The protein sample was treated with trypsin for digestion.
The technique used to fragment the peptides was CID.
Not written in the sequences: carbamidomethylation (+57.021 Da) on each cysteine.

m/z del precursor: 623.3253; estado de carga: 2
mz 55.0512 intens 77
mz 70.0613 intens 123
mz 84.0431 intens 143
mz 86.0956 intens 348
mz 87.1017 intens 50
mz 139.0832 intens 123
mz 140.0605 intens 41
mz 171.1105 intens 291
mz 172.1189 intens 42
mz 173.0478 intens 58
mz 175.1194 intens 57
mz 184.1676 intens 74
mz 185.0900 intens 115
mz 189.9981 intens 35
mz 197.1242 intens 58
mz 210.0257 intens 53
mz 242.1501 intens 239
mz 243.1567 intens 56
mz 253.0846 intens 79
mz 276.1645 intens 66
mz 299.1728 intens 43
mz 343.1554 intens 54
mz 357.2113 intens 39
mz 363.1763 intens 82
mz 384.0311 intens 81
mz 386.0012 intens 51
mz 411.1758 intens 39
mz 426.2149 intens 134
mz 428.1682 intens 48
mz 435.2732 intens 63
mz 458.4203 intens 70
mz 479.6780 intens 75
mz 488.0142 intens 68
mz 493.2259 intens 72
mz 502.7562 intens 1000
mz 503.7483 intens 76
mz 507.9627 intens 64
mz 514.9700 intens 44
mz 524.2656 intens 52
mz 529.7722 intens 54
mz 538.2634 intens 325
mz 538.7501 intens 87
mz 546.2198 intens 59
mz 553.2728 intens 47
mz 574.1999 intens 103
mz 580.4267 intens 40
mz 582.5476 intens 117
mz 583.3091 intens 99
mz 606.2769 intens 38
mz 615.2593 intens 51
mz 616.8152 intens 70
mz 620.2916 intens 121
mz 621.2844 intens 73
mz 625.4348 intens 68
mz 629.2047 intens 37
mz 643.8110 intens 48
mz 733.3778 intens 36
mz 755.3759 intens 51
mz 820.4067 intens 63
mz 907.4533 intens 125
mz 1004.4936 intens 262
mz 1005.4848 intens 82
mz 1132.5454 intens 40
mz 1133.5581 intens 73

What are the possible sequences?
IGAPSSIEQSTR
Match probability: 99%
Other possibilities: none in contention

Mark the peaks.
175.1194 → y1
276.1645 → y2
620.2916 → y5
733.3778 → y6
820.4067 → y7
907.4533 → y8
1004.4936 → y9
502.7562 → y9++
538.2634 → y10++
1132.5454 → y11
171.1105 → b2
242.1501 → b3
755.3759 → b8
185.0900 → int(PS)
343.1554 → int(APSS)
84.0431 → imm(E-H2O)
86.0956 → imm(L/I)

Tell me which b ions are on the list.
b2, b3 and b8.